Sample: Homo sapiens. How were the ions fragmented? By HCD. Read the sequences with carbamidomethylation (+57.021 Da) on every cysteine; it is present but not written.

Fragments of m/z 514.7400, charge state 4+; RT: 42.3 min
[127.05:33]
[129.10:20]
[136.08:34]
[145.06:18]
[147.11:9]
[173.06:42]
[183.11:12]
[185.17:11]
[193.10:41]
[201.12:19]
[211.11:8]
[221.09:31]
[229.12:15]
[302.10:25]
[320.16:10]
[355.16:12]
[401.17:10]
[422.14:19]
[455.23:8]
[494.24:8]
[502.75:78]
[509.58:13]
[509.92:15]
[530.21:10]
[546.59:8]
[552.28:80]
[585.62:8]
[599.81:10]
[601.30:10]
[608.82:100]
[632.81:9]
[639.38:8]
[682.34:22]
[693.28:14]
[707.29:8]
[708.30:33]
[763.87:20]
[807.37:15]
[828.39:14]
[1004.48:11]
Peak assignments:
608.82 → y10++
552.28 → y9++
502.75 → y8++
173.06 → b2
136.08 → imm(Y)
302.10 → b3
682.34 → y11++
763.87 → y12++
129.10 → y1-H2O
201.12 → internal-EV-CO
145.06 → a2
229.12 → internal-EV
509.92 → y12+++ M+1
693.28 → b6
828.39 → y13++
509.58 → y12+++
1004.48 → y8
530.21 → b5
401.17 → b4
599.81 → y10-H2O++
147.11 → y1
455.23 → y11+++
585.62 → y14+++
211.11 → internal-EV-H2O
Possible identities:
* GDEVEYM[Oxidation]LVSFDHENKK (0.99)
Modifications: oxidation on M7; Calculated monoisotopic mass: 2054.9255 Da; Matched intensity: 69%; Source protein: Glutamate--cysteine ligase catalytic subunit (GCLC, P48506); Residues: 48-64; Observed mass: 2054.931 Da